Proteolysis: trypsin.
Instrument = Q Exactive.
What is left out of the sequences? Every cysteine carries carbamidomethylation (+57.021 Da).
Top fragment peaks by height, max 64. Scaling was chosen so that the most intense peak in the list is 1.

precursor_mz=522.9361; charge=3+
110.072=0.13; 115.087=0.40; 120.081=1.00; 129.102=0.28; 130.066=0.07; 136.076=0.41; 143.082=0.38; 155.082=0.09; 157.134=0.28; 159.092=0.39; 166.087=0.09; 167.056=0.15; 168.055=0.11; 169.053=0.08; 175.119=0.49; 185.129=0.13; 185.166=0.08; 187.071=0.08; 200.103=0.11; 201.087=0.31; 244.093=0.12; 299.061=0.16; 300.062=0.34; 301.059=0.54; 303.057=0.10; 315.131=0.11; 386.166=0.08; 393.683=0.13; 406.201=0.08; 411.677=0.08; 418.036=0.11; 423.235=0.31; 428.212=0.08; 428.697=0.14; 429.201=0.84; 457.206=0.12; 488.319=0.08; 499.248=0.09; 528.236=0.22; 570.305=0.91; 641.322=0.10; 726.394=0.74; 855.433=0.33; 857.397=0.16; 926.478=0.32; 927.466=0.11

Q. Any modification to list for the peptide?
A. Modifications to report: none.

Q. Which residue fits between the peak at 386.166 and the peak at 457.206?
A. The gap equals 71.040 and corresponds to alanine (A), which has a residue mass of 71.037.

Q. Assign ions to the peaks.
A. a(2) = 115.087, F immonium = 120.081, b(2) = 143.082, int. AL-CO = 157.134, y(1) = 175.119, int. AL = 185.129, int. AD = 187.071, int. GAA = 200.103, int. AE = 201.087, int. ADG = 244.093, int. AADG = 315.131, b(5) = 386.166, y(3) = 423.235, b(6) = 457.206, b(7) = 528.236, y(4) = 570.305, b(8) = 641.322, y(6) = 726.394, y(7) = 855.433, y(8) = 926.478

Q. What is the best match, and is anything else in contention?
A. {"AAADGAALAEGVFFTR": "99%"}

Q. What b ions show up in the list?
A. b2, b5, b6, b7 and b8.